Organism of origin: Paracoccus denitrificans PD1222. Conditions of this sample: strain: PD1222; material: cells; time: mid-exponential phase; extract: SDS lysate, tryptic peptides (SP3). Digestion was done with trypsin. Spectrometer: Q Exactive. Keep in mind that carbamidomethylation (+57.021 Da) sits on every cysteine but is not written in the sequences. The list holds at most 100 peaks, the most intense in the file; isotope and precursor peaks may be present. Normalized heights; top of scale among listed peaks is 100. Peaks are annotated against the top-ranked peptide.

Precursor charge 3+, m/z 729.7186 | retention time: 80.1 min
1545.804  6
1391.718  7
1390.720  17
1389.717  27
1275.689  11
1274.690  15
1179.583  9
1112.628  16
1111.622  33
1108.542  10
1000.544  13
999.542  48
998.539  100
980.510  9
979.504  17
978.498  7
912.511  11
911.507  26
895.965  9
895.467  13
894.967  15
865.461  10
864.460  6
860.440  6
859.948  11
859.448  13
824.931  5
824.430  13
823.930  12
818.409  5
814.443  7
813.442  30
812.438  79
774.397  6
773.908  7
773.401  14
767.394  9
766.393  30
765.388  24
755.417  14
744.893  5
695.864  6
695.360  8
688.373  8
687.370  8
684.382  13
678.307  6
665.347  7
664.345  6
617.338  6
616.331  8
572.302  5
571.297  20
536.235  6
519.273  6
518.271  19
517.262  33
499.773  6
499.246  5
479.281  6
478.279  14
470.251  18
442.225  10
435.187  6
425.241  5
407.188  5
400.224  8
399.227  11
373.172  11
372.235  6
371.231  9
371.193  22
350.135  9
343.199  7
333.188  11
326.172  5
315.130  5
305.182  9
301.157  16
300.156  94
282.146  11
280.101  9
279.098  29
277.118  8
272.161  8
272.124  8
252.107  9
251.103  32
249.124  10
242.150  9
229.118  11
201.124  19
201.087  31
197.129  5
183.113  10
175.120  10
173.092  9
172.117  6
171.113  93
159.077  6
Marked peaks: 175.120 -> y1 +R | 333.188 -> y3 +SA | 470.251 -> y4 +H | 571.297 -> y5 +T | 684.382 -> y6 +L | 755.417 -> y7 +A | 812.438 -> y8 +G | 911.507 -> y9 +V | 998.539 -> y10 +S | 499.773 -> y10^2+ | 1111.622 -> y11 +I | 1274.690 -> y12 +Y | 1389.717 -> y13 +D | 695.360 -> y13^2+ | 744.893 -> y14^2+ +V | 1545.804 -> y15 +G | 773.401 -> y15^2+ | 823.930 -> y16^2+ +T | 859.448 -> y17^2+ +A | 894.967 -> y18^2+ +A | 171.113 -> b2 +VA | 300.156 -> b3 +E | 399.227 -> b4 +V | 282.146 -> b3-18 | 272.161 -> a3 | 371.231 -> a4 | 159.077 -> internal-TG | 173.092 -> internal-AT | 183.113 -> internal-IS-18 | 201.087 -> internal-AE | 201.124 -> internal-IS | 229.118 -> internal-EV | 242.150 -> internal-VAA | 272.124 -> internal-GVD | 343.199 -> internal-VAAT | 371.193 -> internal-AEVA | 373.172 -> internal-TGVD | 435.187 -> internal-GVDY | 172.117 -> b2 iso1 | 301.157 -> b3 iso1 | 572.302 -> y5 iso1 | 695.864 -> y13^2+ iso1 | 773.908 -> y15^2+ iso1 | 813.442 -> y8 iso1 | 814.443 -> y8 iso2 | 824.430 -> y16^2+ iso1 | 824.931 -> y16^2+ iso2 | 859.948 -> y17^2+ iso1 | 895.467 -> y18^2+ iso1 | 895.965 -> y18^2+ iso2 | 912.511 -> y9 iso1 | 999.542 -> y10 iso1 | 1000.544 -> y10 iso2 | 1112.628 -> y11 iso1 | 1275.689 -> y12 iso1 | 1390.720 -> y13 iso1 | 1391.718 -> y13 iso2
Putative peptide: VAEVAATGVDYISVGALTHSAR
Chance of being right: 0.99
Modifications: none; Elemental formula: C95H155N27O32; Theoretical neutral mass: 2186.1331 Da; Mass error: +0.4 ppm; Matched intensity: 70%; Bonds covered: 19 of 21; From protein: Probable nicotinate-nucleotide pyrophosphorylase [carboxylating] (Pden_4430, A1BAF0); Species: Paracoccus denitrificans; Precursor neutral mass: 2186.134 Da; Order not shown by the fragments: V1-A2, S20-A21
Likely co-fragmented peptide: DYAENVTADFGVR, charge 2, m/z 728.84; its peaks: 279.098 -> b2 | 350.135 -> b3 | 478.279 -> y4 | 664.345 -> y6 | 765.388 -> y7 | 864.460 -> y8 | 978.498 -> y9